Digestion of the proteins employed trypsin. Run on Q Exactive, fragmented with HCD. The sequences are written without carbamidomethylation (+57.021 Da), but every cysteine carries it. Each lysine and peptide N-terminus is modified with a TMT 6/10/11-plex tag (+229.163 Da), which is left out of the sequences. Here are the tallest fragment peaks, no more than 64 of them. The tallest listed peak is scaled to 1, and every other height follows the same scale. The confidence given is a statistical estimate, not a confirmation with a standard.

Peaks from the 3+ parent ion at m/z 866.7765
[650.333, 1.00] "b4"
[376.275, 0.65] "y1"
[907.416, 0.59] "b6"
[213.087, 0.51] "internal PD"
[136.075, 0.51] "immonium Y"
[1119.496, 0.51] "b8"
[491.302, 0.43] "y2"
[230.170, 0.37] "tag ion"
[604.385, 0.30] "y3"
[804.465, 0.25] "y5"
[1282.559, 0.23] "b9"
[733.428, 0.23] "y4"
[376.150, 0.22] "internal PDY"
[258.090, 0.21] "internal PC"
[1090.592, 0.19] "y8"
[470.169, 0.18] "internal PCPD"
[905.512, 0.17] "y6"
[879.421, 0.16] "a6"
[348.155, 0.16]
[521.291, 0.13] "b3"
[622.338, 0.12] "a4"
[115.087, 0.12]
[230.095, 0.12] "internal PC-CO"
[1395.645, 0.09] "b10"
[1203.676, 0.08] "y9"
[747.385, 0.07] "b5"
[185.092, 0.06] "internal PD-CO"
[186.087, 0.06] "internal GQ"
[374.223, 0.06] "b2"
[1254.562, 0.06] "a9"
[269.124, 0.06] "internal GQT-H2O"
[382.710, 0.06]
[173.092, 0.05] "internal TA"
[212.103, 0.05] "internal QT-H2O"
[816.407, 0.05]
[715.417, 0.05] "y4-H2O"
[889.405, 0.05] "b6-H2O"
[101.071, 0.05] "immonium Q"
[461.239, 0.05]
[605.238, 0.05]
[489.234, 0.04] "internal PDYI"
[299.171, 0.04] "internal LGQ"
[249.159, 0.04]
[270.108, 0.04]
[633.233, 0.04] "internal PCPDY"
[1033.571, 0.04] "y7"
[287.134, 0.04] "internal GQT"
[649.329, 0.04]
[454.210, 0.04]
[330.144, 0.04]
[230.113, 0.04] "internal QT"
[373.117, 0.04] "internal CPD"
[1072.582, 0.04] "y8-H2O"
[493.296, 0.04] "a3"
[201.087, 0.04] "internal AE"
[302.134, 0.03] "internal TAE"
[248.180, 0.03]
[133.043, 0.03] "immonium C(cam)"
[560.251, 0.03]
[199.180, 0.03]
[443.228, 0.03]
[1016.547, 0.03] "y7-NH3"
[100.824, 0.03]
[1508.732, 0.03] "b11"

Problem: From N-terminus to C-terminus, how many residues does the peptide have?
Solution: It contains 19 residues.

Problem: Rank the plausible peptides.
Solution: {"GSFEPCPDYILGQTAEIDK": "firm"}

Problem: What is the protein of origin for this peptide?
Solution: Leucine-rich repeat flightless-interacting protein 1 (Lrrfip1, Q3UZ39), residues 376 to 394.

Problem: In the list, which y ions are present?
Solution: y1, y2, y3, y4, y5, y6, y7, y8 and y9.

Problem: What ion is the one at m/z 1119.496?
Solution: The peak at m/z 1119.496 comes from b8, that is, the first 8 residues (GSFEPCPD), charge 1+.

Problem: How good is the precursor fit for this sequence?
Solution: The theoretical value, m/z 866.7769, yields a relative error of -0.5 ppm.